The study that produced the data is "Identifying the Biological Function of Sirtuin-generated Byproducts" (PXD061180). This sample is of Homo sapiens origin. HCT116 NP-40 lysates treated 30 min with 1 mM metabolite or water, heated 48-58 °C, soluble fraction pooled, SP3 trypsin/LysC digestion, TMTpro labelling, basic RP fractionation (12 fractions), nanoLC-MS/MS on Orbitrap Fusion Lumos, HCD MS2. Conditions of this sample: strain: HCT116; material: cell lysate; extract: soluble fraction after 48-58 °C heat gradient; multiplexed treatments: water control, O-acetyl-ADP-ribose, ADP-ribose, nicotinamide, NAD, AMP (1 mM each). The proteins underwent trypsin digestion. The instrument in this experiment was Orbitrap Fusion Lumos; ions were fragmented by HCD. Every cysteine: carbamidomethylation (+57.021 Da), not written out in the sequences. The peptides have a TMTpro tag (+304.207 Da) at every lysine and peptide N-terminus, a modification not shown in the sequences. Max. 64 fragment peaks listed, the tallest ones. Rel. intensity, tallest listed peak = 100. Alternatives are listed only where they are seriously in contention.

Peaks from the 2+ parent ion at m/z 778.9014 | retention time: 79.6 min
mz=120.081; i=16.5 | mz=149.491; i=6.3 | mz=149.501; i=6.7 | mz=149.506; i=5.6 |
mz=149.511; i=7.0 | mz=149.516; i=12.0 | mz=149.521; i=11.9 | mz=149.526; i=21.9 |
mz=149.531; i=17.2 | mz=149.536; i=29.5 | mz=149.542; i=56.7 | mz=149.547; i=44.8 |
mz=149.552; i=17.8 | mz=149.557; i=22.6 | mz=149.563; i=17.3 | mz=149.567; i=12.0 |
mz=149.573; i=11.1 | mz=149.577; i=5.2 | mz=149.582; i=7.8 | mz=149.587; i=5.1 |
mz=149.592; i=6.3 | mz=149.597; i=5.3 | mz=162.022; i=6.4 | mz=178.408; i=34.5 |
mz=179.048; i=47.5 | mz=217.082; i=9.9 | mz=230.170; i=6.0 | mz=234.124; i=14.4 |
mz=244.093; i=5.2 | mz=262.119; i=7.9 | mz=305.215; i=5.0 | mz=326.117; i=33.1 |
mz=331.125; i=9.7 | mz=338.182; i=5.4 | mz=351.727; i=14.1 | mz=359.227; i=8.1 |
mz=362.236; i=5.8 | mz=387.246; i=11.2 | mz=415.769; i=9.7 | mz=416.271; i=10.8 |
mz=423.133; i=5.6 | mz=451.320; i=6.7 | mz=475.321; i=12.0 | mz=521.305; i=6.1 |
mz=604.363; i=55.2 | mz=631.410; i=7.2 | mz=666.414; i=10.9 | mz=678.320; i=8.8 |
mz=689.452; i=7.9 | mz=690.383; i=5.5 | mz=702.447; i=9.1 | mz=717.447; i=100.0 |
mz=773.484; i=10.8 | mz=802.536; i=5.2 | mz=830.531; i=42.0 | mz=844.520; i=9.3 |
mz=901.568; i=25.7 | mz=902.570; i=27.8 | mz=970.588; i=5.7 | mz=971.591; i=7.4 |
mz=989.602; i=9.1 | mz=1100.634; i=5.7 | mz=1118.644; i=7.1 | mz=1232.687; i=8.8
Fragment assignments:
y1 +C	179.048
y2 +F	326.117
b1 +G	362.236
b2 +L	475.321
b3 +E	604.363
b4 +L	717.447
b5 +I	830.531
b6 +A	901.568
y3-NH3	423.133
b7-H2O	970.588
a4	689.452
a5	802.536
int. SEN	331.125
imm(F)	120.081
tag ion	305.215
b6 isotope	902.570
Proposed peptide: GLELIASENFC - 0.99
Modified residues: only the fixed ones
Elemental formula: C62[13C]7H110N14[15N]2O22S
Error: +0.4 ppm
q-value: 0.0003
Species: Homo sapiens
Measured neutral mass: 1555.788 Da
Order taken from the database: S7-N9